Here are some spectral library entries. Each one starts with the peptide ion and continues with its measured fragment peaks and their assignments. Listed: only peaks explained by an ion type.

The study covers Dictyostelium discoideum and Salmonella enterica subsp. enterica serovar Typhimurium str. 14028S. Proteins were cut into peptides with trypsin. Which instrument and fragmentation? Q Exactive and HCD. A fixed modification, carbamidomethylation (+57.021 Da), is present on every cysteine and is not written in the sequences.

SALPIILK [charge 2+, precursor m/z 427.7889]
129.102 0.24 = y(1)-H2O
131.081 0.60 = a(2)
147.112 0.24 = y(1)
159.076 0.60 = b(2)
254.149 0.96 = b(3)-H2O
260.195 0.28 = y(2)
292.210 0.29 = y(5) 2+
373.278 0.31 = y(3)
583.414 1.00 = y(5)
696.496 0.20 = y(6)
Reliability: fairly high